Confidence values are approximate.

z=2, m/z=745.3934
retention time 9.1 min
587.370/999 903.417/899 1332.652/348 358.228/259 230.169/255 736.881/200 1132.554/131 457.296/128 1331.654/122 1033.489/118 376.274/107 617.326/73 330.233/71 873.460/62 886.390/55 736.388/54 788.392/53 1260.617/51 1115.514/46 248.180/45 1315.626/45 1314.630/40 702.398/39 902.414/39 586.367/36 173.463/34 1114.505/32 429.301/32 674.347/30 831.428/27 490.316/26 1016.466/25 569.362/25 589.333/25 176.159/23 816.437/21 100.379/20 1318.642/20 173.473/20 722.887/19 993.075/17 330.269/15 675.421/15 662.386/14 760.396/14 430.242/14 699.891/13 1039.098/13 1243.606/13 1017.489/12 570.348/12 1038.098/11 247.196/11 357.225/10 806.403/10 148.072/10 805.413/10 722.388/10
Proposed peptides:
  [+229.1629]-QVC[+57.0215]GNDPNK[+229.1629] - secure, 99%
Mods: a TMT 6/10/11-plex tag on the N-terminus, carbamidomethylation on C3 and a TMT 6/10/11-plex tag on K9 | Molecular formula: C56[13C]8H106N16[15N]2O20S | Precursor mass error: -2.6 ppm | Intensity explained: 77% | Backbone bonds with an ion: 8 of 8 | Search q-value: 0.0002 | From protein: T-complex protein 1 subunit zeta (CTHT_0019120, G0S2Z9) | Observed mass: 1488.772 Da
Fragment annotation: 587.370 is y3; 903.417 is b6; 358.228 is b1; 230.169 is cleaved tag; 736.881 is prec-NH3^2; 1132.554 is y8; 457.296 is b2; 1033.489 is y7; 376.274 is y1; 617.326 is b3; 330.233 is a1; 873.460 is y6; 886.390 is b6-NH3; 736.388 is prec-H2O^2; 788.392 is b5; 702.398 is y4; 1114.505 is b8; 429.301 is a2; 674.347 is b4; 490.316 is y2; 1016.466 is y7-NH3; 569.362 is y3-H2O; 589.333 is a3; 816.437 is y5; 760.396 is a5; 570.348 is y3-NH3

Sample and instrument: The biological source of the sample is Thermochaetoides thermophila. Sample details: strain: CGMCC 3.17990; material: mycelium; medium: CCM medium; time: 3 days growth; temperature: 30, 50 and 55 °C mixed in one TMT set; fraction: 14. Protease: trypsin. Spectra were recorded on Q Exactive Plus using HCD fragmentation.